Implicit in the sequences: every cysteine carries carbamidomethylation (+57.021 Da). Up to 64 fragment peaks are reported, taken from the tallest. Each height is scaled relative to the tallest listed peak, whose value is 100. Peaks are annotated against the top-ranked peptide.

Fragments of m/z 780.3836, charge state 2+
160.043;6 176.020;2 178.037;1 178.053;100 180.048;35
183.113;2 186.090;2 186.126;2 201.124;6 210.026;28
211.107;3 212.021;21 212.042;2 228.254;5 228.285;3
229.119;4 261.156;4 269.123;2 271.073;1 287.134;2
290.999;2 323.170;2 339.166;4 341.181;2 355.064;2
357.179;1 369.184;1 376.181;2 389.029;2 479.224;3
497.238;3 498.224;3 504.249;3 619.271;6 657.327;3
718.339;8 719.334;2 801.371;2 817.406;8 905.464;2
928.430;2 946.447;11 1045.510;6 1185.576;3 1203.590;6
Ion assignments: 261.16 -> y3; 376.18 -> y4; 504.25 -> y5; 619.27 -> y6; 718.34 -> y7; 817.41 -> y8; 946.45 -> y9; 1045.51 -> y10; 1203.59 -> y12; 229.12 -> b2; 357.18 -> b3; 186.13 -> y2-H2O; 928.43 -> y9-H2O; 1185.58 -> y12-H2O; 657.33 -> y13-H2O++; 211.11 -> b2-H2O; 339.17 -> b3-H2O; 497.24 -> b5-H2O; 498.22 -> b5-NH3; 201.12 -> a2; 269.12 -> internal QGT-H2O; 287.13 -> internal QGT
Likeliest peptide: EVQGTVEVVDQDGGK
Confidence: confident
Also possible: n/a
Modifications: none; Theoretical neutral mass: 1558.7475 Da; Precursor mass error: +3.3 ppm; Cleavages seen: 10 of 14; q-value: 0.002; Peptide ends: one end was not made by the enzyme

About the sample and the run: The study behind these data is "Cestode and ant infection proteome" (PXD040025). In terms of species, the sample is from Temnothorax nylanderi. The protease here was trypsin. Spectra from Q Exactive HF, fragmentation method HCD.